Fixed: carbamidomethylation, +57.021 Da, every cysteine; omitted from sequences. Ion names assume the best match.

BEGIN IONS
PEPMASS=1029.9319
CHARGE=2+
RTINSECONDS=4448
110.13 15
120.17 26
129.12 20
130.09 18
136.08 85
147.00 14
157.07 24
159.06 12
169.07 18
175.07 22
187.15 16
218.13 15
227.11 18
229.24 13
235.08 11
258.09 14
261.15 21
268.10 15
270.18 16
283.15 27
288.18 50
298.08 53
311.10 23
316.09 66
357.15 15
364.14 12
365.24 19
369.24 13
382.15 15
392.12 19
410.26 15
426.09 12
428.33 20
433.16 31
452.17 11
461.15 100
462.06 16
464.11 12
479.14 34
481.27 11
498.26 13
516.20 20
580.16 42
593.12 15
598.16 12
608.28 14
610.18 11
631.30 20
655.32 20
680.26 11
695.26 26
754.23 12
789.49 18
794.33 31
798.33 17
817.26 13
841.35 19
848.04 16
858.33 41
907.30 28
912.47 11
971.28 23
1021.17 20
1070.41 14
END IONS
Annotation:
ion	m/z
y1 +K	147.00
y2 +N	261.15
y4 +GD	433.16
y5 +M(+15.99)	580.16
y6 +D	695.26
y7 +Y	858.33
y8 +I	971.28
b2 +EW	316.09
b3 +Y	479.14
y1-H2O	129.12
b2-H2O	298.08
b3-H2O	461.15
b4-H2O	608.28
b6-NH3	794.33
b7-H2O	907.30
b8-H2O	1070.41
a2	288.18
a4	598.16
parent-H2O^2	1021.17
imm F	120.17
imm Y	136.08
imm W	159.06
b3-H2O iso1	462.06
Suggested sequence: EWYFANNYIYDM(+15.99)GDNK
How sure: 99%
Could also be: none close
Modifications: oxidation on M12
Error: +1.3 ppm
Bonds covered: 9 of 15
Precursor neutral mass: 2057.849 Da
Order taken from the database: E1-W2, F4-Y8, G13-D14

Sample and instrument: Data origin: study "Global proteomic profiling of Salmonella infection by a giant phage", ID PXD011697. The sample originates from Salmonella phage SPN3US. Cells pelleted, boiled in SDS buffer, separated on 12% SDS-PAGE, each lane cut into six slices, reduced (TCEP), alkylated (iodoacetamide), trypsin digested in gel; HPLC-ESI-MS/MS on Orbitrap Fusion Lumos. Recorded for this sample: material: cells; medium: M9CA medium with glucose. Proteins were proteolysed with trypsin. The spectra were recorded on Orbitrap Fusion Lumos. Fragment masses are of low resolution, good to about 0.5 m/z.